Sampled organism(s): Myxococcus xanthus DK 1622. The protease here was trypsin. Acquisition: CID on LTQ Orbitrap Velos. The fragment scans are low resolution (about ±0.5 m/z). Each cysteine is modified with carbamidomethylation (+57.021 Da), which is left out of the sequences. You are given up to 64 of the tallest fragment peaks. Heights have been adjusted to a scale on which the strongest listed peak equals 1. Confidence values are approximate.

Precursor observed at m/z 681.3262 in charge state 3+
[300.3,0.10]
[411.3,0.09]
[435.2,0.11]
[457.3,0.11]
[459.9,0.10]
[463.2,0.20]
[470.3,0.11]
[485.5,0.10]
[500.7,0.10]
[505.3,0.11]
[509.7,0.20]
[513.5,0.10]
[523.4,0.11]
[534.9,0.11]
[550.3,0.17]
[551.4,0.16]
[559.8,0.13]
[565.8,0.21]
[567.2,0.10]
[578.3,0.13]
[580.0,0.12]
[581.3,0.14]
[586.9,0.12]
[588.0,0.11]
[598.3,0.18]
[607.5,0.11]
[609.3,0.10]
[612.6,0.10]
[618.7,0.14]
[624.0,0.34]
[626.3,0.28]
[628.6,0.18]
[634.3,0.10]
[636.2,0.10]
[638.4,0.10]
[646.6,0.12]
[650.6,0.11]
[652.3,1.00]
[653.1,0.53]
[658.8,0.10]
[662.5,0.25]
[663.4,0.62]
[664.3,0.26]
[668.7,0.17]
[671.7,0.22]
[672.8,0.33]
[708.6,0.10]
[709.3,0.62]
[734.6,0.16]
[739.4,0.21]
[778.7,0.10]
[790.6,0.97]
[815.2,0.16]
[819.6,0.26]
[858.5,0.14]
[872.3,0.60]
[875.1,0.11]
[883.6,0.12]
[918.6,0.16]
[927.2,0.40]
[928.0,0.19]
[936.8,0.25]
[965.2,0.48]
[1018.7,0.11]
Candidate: IGEYYIGGSYGDADAVVHR
ID confidence: secure
Alternatives: n/a
PTMs: none
Calculated monoisotopic mass: 2040.9541 Da
Precursor mass error: +1.3 ppm
Bonds covered: 11 of 18
Protein match: TonB-dependent receptor (MXAN_6911, Q1CX48)
Location: 288-306
Species: Myxococcus xanthus
Peak identities: y13++ 652.3, y15++ 790.6, y14++ 709.3, y16++ 872.3, y18++ 965.2, y12++ 624.0, b5 626.3, y17++ 936.8, b6 739.4, b4 463.2, y5 581.3, y9++ 470.3, b3 300.3, b12++ 638.4, y3 411.3